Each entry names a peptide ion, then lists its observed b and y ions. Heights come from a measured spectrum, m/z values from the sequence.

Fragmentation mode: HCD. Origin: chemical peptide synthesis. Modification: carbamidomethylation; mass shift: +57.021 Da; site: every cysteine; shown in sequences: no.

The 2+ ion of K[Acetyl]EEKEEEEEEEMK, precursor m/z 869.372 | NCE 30
<147.113, 35> [y(1)]  <278.153, 100> [y(2)]  <300.155, 67> [b(2)]
<407.196, 20> [y(3)]  <429.198, 62> [b(3)]  <536.238, 27> [y(4)]
<601.757, 23> [b(9) 2+]  <666.278, 30> [b(10) 2+]  <686.336, 30> [b(5)]
<1052.409, 66> [y(8)]  <1073.463, 24> [b(8)]  <1181.451, 90> [y(9)]
<1309.546, 29> [y(10)]  <1460.591, 29> [b(11)]

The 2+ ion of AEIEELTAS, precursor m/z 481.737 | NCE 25
<106.050, 100> [y(1)]  <177.087, 43> [y(2)]  <201.087, 45> [b(2)]
<278.135, 14> [y(3)]  <314.171, 9> [b(3)]  <391.219, 8> [y(4)]
<443.214, 12> [b(4)]  <572.256, 24> [b(5)]  <685.340, 18> [b(6)]
<786.388, 19> [b(7)]

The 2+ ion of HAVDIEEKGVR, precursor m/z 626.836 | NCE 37
<175.119, 18> [y(1)]  <209.103, 100> [b(2)]  <308.172, 11> [b(3)]
<331.209, 6> [y(3)]  <423.199, 13> [b(4)]  <459.304, 14> [y(4)]
<473.254, 2> [y(8) 2+]  <522.788, 2> [y(9) 2+]  <536.283, 3> [b(5)]
<558.306, 2> [y(10) 2+]  <588.346, 12> [y(5)]  <717.389, 15> [y(6)]
<830.473, 36> [y(7)]  <945.500, 45> [y(8)]  <1044.568, 75> [y(9)]
<1115.605, 48> [y(10)]